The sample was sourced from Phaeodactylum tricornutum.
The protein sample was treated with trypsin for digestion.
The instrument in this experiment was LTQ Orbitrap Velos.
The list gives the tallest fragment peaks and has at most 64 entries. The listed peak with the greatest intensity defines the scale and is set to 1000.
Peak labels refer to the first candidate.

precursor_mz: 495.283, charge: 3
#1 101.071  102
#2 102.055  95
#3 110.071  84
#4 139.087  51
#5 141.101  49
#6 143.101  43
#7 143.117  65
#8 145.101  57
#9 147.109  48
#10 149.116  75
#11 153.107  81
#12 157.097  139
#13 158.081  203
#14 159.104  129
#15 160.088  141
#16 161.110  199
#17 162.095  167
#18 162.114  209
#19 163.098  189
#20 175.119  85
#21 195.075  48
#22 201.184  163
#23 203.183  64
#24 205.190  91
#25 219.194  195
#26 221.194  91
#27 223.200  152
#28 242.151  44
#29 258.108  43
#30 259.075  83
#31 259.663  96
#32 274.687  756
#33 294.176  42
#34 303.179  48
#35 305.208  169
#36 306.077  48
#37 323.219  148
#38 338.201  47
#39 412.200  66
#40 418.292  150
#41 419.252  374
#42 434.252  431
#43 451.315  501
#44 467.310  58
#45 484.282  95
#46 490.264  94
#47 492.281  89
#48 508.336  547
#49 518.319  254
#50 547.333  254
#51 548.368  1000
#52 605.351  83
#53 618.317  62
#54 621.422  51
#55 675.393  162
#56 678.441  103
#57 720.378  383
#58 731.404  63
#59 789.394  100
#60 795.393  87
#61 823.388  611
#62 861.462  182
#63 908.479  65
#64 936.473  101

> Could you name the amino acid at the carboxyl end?
It is lysine (K).

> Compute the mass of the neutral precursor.
1482.827 Da; that is (m/z − 1.00728) times 3.

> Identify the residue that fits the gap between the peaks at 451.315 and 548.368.
The spacing of 97.053 matches proline (P), whose residue mass is 97.053.

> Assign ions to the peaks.
451.315: y1 +K(+304.21), 548.368: y2 +P, 274.687: y2²⁺, 419.252: b1 +(+304.21)-N, 518.319: b2 +V, 605.351: b3 +S, 720.378: b4 +D, 823.388: b5 +C, 936.473: b6 +L, 795.393: a5, 908.479: a6, 305.208: cleaved tag

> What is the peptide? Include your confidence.
(+304.21)-NVSDCLPK(+304.21)
Certainty: very high

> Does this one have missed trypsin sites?
No missed sites.

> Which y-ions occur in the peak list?
y1 and y2.